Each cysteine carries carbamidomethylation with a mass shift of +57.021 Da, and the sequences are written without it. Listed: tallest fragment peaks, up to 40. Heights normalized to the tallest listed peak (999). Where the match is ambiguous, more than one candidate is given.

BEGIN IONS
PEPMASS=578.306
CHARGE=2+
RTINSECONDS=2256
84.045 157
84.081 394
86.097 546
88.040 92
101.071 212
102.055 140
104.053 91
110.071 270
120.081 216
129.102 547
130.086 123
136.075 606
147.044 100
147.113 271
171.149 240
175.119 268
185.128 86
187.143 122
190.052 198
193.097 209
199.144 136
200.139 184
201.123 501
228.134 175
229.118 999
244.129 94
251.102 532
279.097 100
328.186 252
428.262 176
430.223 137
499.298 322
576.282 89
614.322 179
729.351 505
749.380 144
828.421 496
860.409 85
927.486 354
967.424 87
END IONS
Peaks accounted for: 175.119 is y1 +R | 428.262 is y4 +PGV | 499.298 is y5 +A | 614.322 is y6 +D | 729.351 is y7 +D | 828.421 is y8 +V | 927.486 is y9 +V | 229.118 is b2 +VE | 328.186 is b3 +V | 201.123 is a2 | 84.045 is imm E-H2O | 88.040 is imm D | 102.055 is imm E
Ranking:
- VEVVDDAPGVR (confidence 99%)
PTMs: none
Monoisotopic mass: 1154.5932 Da
Intensity explained: 43%
Protein match: Uncharacterized protein (A0A7M7LJE6)
Location: 558-568
Residues the ladder does not order: V1-E2, P8-V10

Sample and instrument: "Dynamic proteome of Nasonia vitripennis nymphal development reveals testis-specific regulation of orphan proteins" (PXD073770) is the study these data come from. Derived from Nasonia vitripennis. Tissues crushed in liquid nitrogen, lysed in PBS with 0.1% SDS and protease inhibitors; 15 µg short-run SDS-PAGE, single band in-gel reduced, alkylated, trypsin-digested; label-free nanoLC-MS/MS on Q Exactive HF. Proteins were proteolysed with trypsin. Measured on Q Exactive HF.